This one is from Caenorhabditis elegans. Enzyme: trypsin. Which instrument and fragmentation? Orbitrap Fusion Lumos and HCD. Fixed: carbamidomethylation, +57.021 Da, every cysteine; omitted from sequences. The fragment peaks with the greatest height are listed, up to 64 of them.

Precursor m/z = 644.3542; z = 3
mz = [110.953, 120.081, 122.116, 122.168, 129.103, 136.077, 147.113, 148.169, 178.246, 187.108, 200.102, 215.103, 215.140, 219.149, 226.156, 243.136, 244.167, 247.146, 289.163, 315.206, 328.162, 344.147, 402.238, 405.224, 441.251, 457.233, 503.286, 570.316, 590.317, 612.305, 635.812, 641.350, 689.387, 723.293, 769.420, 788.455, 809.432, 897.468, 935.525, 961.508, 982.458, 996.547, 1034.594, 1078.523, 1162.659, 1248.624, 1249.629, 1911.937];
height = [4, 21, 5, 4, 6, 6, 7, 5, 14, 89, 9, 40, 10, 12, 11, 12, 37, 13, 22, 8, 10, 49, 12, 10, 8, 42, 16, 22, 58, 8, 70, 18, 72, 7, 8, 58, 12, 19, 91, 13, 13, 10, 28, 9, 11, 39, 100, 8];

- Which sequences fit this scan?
  DVELLAQQVFVVSTSAPK
Estimated confidence: 99%

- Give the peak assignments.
  935.525 y9; 187.108 a2; 689.387 y7; 590.317 y6; 788.455 y8; 344.147 b3; 457.233 b4; 215.103 b2; 244.167 y2; 1034.594 y10; 570.316 b5; 120.081 immonium F; 897.468 b8; 641.350 b6; 503.286 y5; 247.146 VF internal; 219.149 VF-CO internal; 402.238 y4; 243.136 EL internal; 1162.659 y11; 226.156 y2-H2O; 328.162 AQQ internal; 996.547 b9; 215.140 EL-CO internal; 315.206 y3; 769.420 b7; 441.251 LAQQ internal; 147.113 y1; 129.103 y1-H2O

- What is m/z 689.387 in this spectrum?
  Peak at m/z 689.387, assigned y7: the last 7 residues (VSTSAPK), charge 1+.